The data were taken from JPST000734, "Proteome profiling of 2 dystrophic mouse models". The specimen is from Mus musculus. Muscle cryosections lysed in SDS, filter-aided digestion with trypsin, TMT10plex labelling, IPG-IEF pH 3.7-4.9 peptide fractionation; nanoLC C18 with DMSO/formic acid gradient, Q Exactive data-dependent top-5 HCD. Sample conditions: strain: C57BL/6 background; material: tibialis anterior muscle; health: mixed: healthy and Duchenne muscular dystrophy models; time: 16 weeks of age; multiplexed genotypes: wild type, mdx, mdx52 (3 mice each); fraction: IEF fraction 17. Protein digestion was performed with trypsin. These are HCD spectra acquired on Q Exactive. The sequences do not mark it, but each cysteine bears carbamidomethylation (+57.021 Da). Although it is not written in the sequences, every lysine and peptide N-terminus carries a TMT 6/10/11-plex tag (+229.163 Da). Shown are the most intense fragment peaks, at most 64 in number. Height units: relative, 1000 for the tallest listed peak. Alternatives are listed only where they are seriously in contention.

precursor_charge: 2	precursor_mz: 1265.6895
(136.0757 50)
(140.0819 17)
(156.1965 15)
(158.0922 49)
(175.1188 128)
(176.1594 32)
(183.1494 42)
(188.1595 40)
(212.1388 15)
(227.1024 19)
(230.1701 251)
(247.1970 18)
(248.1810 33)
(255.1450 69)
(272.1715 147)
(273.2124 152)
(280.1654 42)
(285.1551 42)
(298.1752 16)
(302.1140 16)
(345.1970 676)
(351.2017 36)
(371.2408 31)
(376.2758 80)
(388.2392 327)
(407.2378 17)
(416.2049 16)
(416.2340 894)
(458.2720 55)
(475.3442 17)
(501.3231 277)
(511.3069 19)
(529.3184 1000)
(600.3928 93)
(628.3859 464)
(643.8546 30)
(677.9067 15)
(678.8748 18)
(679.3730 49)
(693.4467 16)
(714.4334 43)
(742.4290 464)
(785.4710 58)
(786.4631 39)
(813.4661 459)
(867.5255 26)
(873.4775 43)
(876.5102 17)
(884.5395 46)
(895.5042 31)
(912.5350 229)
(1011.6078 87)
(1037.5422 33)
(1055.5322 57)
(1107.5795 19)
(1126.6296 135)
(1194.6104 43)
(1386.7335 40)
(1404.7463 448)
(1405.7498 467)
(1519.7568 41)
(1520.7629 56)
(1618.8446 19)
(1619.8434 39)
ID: DALVNAVVDPLSAYSSAVASVPR
How sure: 95%
Alternatives: none close
Formula: C109[13C]4H185N28[15N]O36
Error: +0.1 ppm
Share of listed intensity explained: 88%
Backbone bonds with an ion: 16 of 22
Species: Mus musculus
Observed mass: 2529.364 Da
Order not shown by the fragments: P10-L11, A13-Y14, S15-A19
Ions assigned:
136.0757 → immonium Y
158.0922 → y1-NH3
175.1188 → y1
230.1701 → tag ion
255.1450 → y2-NH3
272.1715 → y2
280.1654 → int(PLS-H2O)
285.1551 → int(VNA)
298.1752 → int(PLS)
345.1970 → b1
371.2408 → y3
388.2392 → a2
416.2340 → b2
458.2720 → y4
501.3231 → a3
511.3069 → b3-H2O
529.3184 → b3
600.3928 → a4
628.3859 → b4
714.4334 → a5
742.4290 → b5
785.4710 → a6
813.4661 → b6
873.4775 → y9
884.5395 → a7
895.5042 → b7-NH3
912.5350 → b7
1011.6078 → b8
1107.5795 → y11
1126.6296 → b9
1194.6104 → y12
1386.7335 → y14-H2O
1404.7463 → y14
1405.7498 → y14 M+1
1618.8446 → y16